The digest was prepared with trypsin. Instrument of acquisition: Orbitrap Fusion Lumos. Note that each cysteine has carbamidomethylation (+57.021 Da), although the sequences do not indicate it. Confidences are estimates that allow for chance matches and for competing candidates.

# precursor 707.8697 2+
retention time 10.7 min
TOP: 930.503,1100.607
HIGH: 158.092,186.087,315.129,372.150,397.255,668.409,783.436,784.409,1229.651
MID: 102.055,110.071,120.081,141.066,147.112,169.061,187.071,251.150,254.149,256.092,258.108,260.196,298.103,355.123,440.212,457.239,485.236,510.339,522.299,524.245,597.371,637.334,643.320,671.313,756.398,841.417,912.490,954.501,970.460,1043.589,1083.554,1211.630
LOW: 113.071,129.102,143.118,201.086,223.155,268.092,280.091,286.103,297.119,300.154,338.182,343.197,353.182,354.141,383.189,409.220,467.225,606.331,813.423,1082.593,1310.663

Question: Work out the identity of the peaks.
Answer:
930.50: y8
1100.61: y10
186.09: b2
158.09: a2
397.26: y3
668.41: y6
1229.65: y11
315.13: b3
372.15: b4
783.44: y7
1043.59: y9
597.37: y5
251.15: int LH
355.12: b4-NH3
102.06: E immonium
169.06: b2-NH3
457.24: y8-NH3^2
510.34: y4
110.07: H immonium
298.10: b3-NH3
120.08: F immonium
260.20: y2
258.11: int AEG
187.07: int EG
147.11: y1
912.49: y8-H2O
522.30: y9^2
485.24: b5
1211.63: y11-H2O
201.09: int AE
223.16: int LH-CO
354.14: b4-H2O
300.15: int EGI
409.22: int ASLH
297.12: b3-H2O
467.23: b5-H2O
338.18: int SLH
1082.59: y10-H2O
129.10: y1-H2O

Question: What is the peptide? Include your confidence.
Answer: NAEGIFDASLHLK (prob. 0.99)

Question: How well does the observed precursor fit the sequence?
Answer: From the calculated m/z, 707.8699, an error of -0.3 ppm follows.

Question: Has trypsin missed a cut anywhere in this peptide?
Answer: No site was missed.

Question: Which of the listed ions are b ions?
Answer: b2, b3, b4 and b5.

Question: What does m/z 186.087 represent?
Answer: The annotation at m/z 186.087 is b2, which stands for the first 2 residues (NA), charge 1+.